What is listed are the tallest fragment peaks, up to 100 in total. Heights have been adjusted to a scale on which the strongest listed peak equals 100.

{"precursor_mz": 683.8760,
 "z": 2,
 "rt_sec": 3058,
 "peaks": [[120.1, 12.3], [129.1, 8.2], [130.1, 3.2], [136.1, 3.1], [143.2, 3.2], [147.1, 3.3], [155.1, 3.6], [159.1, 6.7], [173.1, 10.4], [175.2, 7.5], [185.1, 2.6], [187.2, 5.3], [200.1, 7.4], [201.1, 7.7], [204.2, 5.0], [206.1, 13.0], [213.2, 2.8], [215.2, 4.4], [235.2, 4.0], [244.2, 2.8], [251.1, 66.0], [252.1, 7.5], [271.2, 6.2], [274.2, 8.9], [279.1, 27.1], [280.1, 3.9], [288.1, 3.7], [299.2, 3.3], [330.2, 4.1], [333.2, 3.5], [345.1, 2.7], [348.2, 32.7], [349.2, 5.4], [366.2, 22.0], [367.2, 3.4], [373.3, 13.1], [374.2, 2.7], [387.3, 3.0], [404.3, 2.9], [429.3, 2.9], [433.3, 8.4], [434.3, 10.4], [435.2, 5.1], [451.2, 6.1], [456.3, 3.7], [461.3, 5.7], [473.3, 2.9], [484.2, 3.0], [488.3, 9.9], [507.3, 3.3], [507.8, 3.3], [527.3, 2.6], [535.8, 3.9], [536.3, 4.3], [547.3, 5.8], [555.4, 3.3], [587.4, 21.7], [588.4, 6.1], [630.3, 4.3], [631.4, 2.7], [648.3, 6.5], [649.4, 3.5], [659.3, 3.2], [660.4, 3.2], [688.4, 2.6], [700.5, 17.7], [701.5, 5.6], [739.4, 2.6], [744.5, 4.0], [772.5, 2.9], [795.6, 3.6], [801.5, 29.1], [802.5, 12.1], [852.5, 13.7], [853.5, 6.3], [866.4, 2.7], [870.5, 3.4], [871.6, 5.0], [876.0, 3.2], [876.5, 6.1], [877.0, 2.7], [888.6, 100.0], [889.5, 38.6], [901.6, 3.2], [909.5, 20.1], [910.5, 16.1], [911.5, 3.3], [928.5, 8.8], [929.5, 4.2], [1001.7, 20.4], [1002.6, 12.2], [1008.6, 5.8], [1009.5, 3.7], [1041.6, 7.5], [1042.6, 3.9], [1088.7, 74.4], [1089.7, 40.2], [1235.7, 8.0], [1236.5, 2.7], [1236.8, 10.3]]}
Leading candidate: MFSISTLVDVVR
Confidence: high
Modifications: none; Elemental formula: C61H103N15O18S; Mass error: +3.5 ppm; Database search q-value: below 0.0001; Taxon: Nitrosopumilus maritimus; Residues the ladder does not order: none
Fragment ions: 120.1: immonium F; 175.2: y1; 251.1: a2; 274.2: y2; 279.1: b2; 348.2: b3-H2O; 366.2: b3; 367.2: b3 13C; 373.3: y3; 374.2: y3 13C; 451.2: a4; 461.3: b4-H2O; 488.3: y4; 587.4: y5; 588.4: y5 13C; 700.5: y6; 701.5: y6 13C; 801.5: y7; 802.5: y7 13C; 870.5: y8-H2O; 871.6: y8-NH3; 888.6: y8; 889.5: y8 13C; 1001.7: y9; 1002.6: y9 13C; 1088.7: y10; 1089.7: y10 13C; 1235.7: y11

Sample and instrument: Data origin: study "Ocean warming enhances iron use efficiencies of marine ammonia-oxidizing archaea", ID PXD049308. Source species: Nitrosopumilus maritimus SCM1. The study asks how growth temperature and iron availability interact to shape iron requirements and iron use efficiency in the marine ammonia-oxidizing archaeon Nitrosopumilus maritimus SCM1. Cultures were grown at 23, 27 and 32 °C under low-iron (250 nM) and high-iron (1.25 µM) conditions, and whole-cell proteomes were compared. Sample conditions: strain: SCM1; material: whole cells; medium: trace metal clean medium with 1 mM ammonia. The protease here was trypsin. Data acquired on Orbitrap Fusion. Fragments were measured at unit resolution, so match them within 0.5 m/z.